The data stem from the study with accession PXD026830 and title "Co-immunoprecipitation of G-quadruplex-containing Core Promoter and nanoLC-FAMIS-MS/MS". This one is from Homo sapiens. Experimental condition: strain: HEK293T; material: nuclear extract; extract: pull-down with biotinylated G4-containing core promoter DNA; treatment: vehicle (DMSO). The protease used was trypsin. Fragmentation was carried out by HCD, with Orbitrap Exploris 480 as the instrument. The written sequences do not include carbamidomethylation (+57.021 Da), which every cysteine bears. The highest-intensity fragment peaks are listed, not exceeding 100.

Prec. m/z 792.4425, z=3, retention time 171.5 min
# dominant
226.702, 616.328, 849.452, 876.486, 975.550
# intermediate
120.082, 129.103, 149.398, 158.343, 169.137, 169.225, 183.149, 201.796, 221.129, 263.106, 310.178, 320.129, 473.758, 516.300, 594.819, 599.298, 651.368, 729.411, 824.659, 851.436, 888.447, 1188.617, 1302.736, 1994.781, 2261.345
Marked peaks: 616.328 = y5 | 975.550 = y8 | 849.452 = b8 | 876.486 = y7 | 729.411 = y6 | 120.082 = imm(F) | 473.758 = b9^2 | 594.819 = b11^2 | 599.298 = y5-NH3 | 651.368 = b12^2
Peptide candidates:
1) VVIAHDVDPIELVVFLPALCR	highly likely
Modified residues: only the fixed ones | Elemental formula: C110H179N27O29S | Intensity explained: 45% | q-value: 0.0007 | Protein match: Large ribosomal subunit protein eL8 (RPL7A, P62424) | Location: 155-175 | Organism: Homo sapiens | Observed mass: 2374.306 Da | Peptide ends: one end was not made by the enzyme | Order not shown by the fragments: V1-D8, I10-E11, P17-R21